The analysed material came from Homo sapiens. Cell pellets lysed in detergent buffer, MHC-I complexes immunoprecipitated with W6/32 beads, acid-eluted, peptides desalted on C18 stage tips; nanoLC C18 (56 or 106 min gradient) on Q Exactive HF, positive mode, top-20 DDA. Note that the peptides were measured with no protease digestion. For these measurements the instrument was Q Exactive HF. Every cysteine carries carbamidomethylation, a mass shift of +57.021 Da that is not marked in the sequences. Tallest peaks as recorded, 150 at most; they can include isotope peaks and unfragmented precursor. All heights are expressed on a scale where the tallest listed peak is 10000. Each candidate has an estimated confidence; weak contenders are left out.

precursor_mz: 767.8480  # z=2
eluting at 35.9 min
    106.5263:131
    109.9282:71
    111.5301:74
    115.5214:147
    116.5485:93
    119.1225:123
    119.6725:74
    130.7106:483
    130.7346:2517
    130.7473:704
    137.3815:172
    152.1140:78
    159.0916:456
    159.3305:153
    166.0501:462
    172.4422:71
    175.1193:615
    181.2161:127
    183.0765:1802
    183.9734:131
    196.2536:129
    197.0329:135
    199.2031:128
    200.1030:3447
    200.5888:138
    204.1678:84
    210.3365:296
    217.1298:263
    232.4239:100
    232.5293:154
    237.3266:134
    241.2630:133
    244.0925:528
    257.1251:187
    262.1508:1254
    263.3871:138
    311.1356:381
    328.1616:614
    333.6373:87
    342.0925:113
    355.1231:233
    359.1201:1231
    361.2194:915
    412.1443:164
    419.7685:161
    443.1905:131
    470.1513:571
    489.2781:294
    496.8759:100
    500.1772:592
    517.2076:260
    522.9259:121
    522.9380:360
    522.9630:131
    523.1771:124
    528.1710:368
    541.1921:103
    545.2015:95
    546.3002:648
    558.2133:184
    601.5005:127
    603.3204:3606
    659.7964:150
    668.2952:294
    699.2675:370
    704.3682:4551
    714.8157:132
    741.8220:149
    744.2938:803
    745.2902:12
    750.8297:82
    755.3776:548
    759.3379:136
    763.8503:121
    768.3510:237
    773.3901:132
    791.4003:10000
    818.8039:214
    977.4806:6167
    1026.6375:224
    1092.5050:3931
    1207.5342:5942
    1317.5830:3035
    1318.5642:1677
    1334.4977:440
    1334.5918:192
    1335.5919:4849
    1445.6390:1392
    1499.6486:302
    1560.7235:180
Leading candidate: AQQDDWSTGGQVSR
Match confidence: very strong, 99%
Elemental formula: C62H95N21O25
Precursor mass error: +0.4 ppm
Share of listed intensity explained: 81%
Protein: N-terminal kinase-like protein (SCYL1, Q96KG9)
Residues: 661-674
Protein's organism: Homo sapiens
Neutral mass: 1533.681 Da
Residues whose order the peaks leave open: A1-Q2
Fragment annotation:
y1: 175.1193
y2: 262.1508
y3: 361.2194
y4: 489.2781
y5: 546.3002
y6: 603.3204
y7: 704.3682
y8: 791.4003
y9: 977.4806
y10: 1092.5050
y11: 1207.5342
y12: 1335.5919
y12 2+: 668.2952
b2: 200.1030
b3: 328.1616
b4: 443.1905
b5: 558.2133
b6: 744.2938
y8-H2O: 773.3901
y12-H2O: 1317.5830
y12-NH3: 1318.5642
y13-H2O: 1445.6390
b2-NH3: 183.0765
b3-NH3: 311.1356
b5-NH3: 541.1921
p-NH3 2+: 759.3379
internal-QD: 244.0925
internal-QQ: 257.1251
internal-QDD: 359.1201
internal-QDDW: 545.2015
immonium W: 159.0916
b6 isotope: 745.2902